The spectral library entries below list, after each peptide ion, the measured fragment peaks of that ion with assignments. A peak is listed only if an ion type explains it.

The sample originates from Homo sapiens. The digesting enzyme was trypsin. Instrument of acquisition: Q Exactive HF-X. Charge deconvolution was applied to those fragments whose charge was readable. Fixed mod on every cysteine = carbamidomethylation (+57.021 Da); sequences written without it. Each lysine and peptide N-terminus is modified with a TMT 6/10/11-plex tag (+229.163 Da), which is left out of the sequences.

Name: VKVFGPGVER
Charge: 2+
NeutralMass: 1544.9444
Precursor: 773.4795
peaks:
  102.055: 45  # imm. E
  112.087: 29  # imm. R-NH3
  120.081: 23  # imm. F
  158.093: 30  # y1-NH3
  175.119: 247  # y1
  230.171: 386  # intact tag
  301.244: 34  # a1
  304.162: 12  # y2
  329.239: 32  # b1
  557.306: 18  # y5
  614.327: 27  # y6
  686.428: 34  # b9^2
  686.499: 49  # b2
  761.396: 25  # y7
  764.475: 14  # prec-H2O^2
  785.567: 21  # b3
  860.466: 21  # y8
  932.636: 44  # b4
  989.658: 45  # b5
  1143.731: 64  # b7
  1214.806: 45  # a8
  1217.721: 51  # y9
  1242.802: 41  # b8
  1545.956: 1000  # prec
Confidence: secure, 99%

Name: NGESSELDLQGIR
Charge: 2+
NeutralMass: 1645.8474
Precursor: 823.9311
peaks:
  101.071: 27  # imm. Q
  102.055: 23  # imm. E
  112.087: 23  # imm. R-NH3
  143.118: 38  # internal GI-CO
  157.109: 11  # y1-H2O
  158.093: 83  # y1-NH3
  171.113: 25  # internal GI
  175.120: 266  # y1
  186.088: 18  # internal QG
  199.072: 11  # internal ES-H2O
  201.124: 17  # internal LD-CO
  217.083: 14  # internal ES
  229.119: 30  # internal LD
  230.171: 381  # intact tag
  242.151: 29  # internal LQ
  271.177: 33  # y2-NH3
  288.204: 19  # y2
  299.172: 38  # internal LQG
  316.219: 58  # a1
  328.199: 60  # y3-NH3
  344.217: 159  # b1
  373.241: 13  # a2
  401.236: 46  # b2
  456.258: 26  # y4-NH3
  473.285: 30  # y4
  502.284: 54  # a3
  530.279: 113  # b3
  569.342: 20  # y5-NH3
  586.369: 548  # y5
  589.315: 14  # a4
  617.311: 53  # b4
  676.349: 16  # a5
  684.369: 15  # y6-NH3
  686.333: 15  # b5-H2O
  701.397: 29  # y6
  704.344: 44  # b5
  805.392: 29  # a6
  814.481: 52  # y7
  815.376: 22  # b6-H2O
  833.387: 136  # b6
  943.526: 17  # y8
  946.471: 46  # b7
  1030.556: 31  # y9
  1043.486: 16  # b8-H2O
  1044.472: 25  # b8-NH3
  1061.499: 332  # b8
  1117.589: 78  # y10
  1174.583: 48  # b9
  1246.629: 17  # y11
  1303.652: 98  # y12
  1359.663: 44  # b11
  1646.861: 1000  # prec
Confidence: secure, 99%